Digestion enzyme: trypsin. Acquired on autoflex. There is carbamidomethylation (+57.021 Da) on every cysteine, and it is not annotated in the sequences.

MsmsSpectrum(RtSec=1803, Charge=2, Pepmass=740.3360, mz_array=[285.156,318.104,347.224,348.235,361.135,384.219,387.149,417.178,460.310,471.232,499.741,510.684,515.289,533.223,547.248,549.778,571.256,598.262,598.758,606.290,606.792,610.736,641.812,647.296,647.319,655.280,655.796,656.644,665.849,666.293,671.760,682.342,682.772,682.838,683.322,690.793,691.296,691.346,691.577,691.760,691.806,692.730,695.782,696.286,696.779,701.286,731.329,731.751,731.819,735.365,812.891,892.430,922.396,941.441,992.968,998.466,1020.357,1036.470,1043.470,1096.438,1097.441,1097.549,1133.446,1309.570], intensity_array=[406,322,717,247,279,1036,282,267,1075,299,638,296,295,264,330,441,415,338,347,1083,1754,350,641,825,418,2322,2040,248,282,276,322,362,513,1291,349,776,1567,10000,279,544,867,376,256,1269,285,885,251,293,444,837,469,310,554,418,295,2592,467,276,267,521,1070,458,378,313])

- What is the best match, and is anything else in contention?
  VANVGS(+79.97)HCDLSLK, probability 0.99

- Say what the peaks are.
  {"285.156": "b3", "347.224": "y3", "384.219": "b4", "460.310": "y4", "471.232": "y8-H3PO4(2+)", "499.741": "y9-H3PO4(2+)", "510.684": "b9(2+)", "598.262": "y10(2+)", "606.290": "y11-H3PO4(2+)", "610.736": "b11(2+)", "641.812": "y12-H3PO4(2+)", "647.319": "b7-H3PO4", "655.280": "y11(2+)", "690.793": "y12(2+)", "691.346": "precursor-H3PO4(2+)", "731.329": "precursor-H2O(2+)", "731.819": "precursor-NH3(2+)", "735.365": "y6", "922.396": "b9-H3PO4", "941.441": "y8-H3PO4", "998.466": "y9-H3PO4", "1020.357": "b9", "1096.438": "y9", "1097.549": "y10-H3PO4", "1133.446": "b10", "1309.570": "y11"}